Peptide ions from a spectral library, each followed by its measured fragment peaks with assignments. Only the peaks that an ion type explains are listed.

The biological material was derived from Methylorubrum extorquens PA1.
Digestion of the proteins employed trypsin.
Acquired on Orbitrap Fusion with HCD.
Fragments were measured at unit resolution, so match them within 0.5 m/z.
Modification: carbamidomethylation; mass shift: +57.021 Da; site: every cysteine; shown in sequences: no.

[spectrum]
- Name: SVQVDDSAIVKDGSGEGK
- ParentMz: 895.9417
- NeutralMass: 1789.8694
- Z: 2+
mass|Int.|Annotation
129.15|18|y1-H2O
159.09|24|a2
187.13|35|b2
204.12|33|y2
315.26|100|b3
390.33|21|y4
529.28|18|b5
534.48|54|y6
632.04|27|y13^2
649.39|33|y7
739.06|34|y15^2
777.59|30|y8
803.13|50|y16^2
876.63|49|y9
1060.65|29|y11
1147.60|25|y12
1262.78|27|y13
1359.82|17|y14-H2O
1377.86|43|y14
1476.96|29|y15
Conf.: confident, 99%

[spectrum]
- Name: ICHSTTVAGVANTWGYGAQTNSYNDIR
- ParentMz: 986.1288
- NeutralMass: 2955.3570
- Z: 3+
mass|Int.|Annotation
175.17|43|y1
288.21|100|y2
403.41|29|y3
517.42|33|y4
657.01|46|b13^2
680.51|34|y5
701.58|38|y12^2
730.03|21|y13^2
767.56|32|y6
769.52|25|b15-H2O^2
799.59|22|b7
823.20|32|y14^2
870.50|21|b8
873.50|29|y15^2
881.56|34|y7
927.59|29|b9
965.51|24|y8-NH3
982.63|46|y8
983.71|24|y8 iso1
1026.68|21|b10
1110.56|23|y9
Conf.: confident, 99%

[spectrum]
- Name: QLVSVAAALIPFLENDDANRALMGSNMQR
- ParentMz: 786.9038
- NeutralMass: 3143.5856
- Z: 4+
mass|Int.|Annotation
175.20|6|y1
214.21|6|a2
286.21|15|y2-NH3
313.20|5|a3
370.82|22|b8^2
675.28|11|y6-NH3 or y12^2
722.54|22|b8-H2O
723.51|9|b8-H2O iso1
727.02|30|b14^2 or y19^3
740.47|23|b8
741.65|7|b8 iso1
835.67|13|b9-H2O
836.78|8|b9-H2O iso1
847.27|21|y15^2
853.66|13|b9
854.68|8|b9 iso1
911.80|26|y16^2
968.29|33|y17^2
1041.52|9|y18^2
1090.41|100|y19^2
Conf.: confident, 99%